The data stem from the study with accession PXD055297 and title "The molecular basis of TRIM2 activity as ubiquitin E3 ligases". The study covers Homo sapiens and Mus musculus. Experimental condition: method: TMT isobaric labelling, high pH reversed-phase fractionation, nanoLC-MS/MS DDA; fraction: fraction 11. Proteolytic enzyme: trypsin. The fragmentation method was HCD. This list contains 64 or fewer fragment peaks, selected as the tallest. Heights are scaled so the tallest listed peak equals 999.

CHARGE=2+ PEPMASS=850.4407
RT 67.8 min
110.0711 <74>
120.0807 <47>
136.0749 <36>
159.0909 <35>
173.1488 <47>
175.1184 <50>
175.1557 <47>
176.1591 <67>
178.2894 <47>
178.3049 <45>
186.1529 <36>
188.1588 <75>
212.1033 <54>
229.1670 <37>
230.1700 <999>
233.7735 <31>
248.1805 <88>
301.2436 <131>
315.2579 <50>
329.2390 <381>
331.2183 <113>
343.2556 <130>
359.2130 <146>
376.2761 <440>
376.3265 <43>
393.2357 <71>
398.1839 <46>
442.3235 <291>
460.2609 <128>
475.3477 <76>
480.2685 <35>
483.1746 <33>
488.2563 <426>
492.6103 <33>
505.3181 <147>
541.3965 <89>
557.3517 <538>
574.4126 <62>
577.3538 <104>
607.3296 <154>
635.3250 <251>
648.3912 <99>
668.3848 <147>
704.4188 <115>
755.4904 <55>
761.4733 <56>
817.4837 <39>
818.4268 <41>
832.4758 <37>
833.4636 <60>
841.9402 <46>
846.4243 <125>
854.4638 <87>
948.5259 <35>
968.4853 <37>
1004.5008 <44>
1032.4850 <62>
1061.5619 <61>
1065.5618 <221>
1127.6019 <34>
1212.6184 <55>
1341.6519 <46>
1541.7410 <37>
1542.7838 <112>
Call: (tmt)-EEFPNWYEK(tmt) 99%
Precursor error: +0.5 ppm
Matched intensity: 53%
Protein's organism: Mus musculus
Fragment assignments: 120.0807: imm F | 136.0749: imm Y | 159.0909: imm W | 230.1700: cleaved tag | 331.2183: a1 | 359.2130: b1 | 376.2761: y1 | 398.1839: internal PNW | 460.2609: a2 | 488.2563: b2 | 505.3181: y2 | 607.3296: a3 | 635.3250: b3 | 668.3848: y3 | 818.4268: a5 | 841.9402: precursor-NH3(2+) | 846.4243: b5 | 854.4638: y4 | 968.4853: y5 | 1004.5008: a6 | 1032.4850: b6 | 1065.5618: y6 | 1212.6184: y7 | 1341.6519: y8